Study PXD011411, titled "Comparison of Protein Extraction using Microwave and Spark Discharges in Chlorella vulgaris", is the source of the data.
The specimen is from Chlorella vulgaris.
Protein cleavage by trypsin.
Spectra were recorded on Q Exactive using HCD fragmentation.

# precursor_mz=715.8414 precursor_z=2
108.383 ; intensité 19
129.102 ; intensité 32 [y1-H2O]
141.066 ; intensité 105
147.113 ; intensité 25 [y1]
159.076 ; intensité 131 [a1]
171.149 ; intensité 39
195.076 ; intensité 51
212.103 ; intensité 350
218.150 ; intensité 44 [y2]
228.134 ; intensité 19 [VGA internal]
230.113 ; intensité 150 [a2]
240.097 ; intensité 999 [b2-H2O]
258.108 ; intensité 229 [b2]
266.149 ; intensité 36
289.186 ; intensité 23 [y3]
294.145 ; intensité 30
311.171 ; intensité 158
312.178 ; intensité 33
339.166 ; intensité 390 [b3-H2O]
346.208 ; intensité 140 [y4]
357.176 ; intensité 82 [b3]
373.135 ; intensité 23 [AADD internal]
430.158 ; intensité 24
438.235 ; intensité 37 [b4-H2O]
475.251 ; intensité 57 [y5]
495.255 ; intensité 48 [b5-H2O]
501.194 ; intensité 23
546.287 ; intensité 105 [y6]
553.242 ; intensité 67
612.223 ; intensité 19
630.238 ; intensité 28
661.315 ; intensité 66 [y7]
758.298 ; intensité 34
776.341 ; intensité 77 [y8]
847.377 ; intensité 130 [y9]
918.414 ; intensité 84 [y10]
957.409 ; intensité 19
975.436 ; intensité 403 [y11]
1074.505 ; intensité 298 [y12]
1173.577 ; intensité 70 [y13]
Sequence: E(cam)AVVGAADDAEGAAK
Estimated confidence: possible
Competing matches: (cam)-EAVVGAADDAEGAAK (unlikely)
Positional isomers that this scan does not fully resolve.
Measured neutral mass: 1429.668 Da